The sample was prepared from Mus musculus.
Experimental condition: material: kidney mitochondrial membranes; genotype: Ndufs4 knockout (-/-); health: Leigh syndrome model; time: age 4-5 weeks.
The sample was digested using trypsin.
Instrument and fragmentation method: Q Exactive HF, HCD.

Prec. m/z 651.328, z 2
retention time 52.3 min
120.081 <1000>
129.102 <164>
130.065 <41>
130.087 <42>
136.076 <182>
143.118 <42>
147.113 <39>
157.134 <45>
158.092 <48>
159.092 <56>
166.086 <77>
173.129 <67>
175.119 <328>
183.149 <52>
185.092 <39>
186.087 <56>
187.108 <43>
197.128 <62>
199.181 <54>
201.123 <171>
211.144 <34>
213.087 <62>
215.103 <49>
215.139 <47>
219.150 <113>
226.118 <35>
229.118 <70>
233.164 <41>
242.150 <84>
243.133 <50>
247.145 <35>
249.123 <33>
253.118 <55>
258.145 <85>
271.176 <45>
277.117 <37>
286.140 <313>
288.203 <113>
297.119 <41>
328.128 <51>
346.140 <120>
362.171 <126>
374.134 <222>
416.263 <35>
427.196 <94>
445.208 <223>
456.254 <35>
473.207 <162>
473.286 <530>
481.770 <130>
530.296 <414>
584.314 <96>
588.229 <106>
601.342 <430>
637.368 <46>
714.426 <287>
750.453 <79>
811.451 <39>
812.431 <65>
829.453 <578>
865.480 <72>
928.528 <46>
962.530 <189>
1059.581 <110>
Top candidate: (pyro)-QDFVDLQGQLR 99%
Theoretical neutral mass: 1300.6412 Da
Intensity explained: 64%
Backbone bonds with an ion: 8 of 10
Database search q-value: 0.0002
From protein: Carnitine O-acetyltransferase (Crat, P47934)
Observed mass: 1300.641 Da
Residues the ladder does not order: Q1-F3
What each peak is:
120.081 <1000> <immonium F>
129.102 <164> <?>
130.065 <41> <?>
130.087 <42> <?>
136.076 <182> <?>
143.118 <42> <?>
147.113 <39> <?>
157.134 <45> <?>
158.092 <48> <y1-NH3>
159.092 <56> <?>
166.086 <77> <?>
173.129 <67> <?>
175.119 <328> <y1>
183.149 <52> <?>
185.092 <39> <?>
186.087 <56> <int. QG>
187.108 <43> <int. VD-CO>
197.128 <62> <?>
199.181 <54> <?>
201.123 <171> <int. DL-CO>
211.144 <34> <?>
213.087 <62> <?>
215.103 <49> <int. VD>
215.139 <47> <?>
219.150 <113> <int. FV-CO>
226.118 <35> <?>
229.118 <70> <int. DL>
233.164 <41> <?>
242.150 <84> <int. LQ>
243.133 <50> <?>
247.145 <35> <int. FV>
249.123 <33> <?>
253.118 <55> <?>
258.145 <85> <?>
271.176 <45> <y2-NH3>
277.117 <37> <?>
286.140 <313> <?>
288.203 <113> <y2>
297.119 <41> <?>
328.128 <51> <?>
346.140 <120> <a3>
362.171 <126> <int. DFV>
374.134 <222> <b3>
416.263 <35> <y3>
427.196 <94> <?>
445.208 <223> <a4>
456.254 <35> <y4-NH3>
473.207 <162> <b4>
473.286 <530> <y4>
481.770 <130> <?>
530.296 <414> <?>
584.314 <96> <y5-NH3>
588.229 <106> <b5>
601.342 <430> <y5>
637.368 <46> <?>
714.426 <287> <y6>
750.453 <79> <?>
811.451 <39> <y7-H2O>
812.431 <65> <y7-NH3>
829.453 <578> <y7>
865.480 <72> <?>
928.528 <46> <y8>
962.530 <189> <?>
1059.581 <110> <?>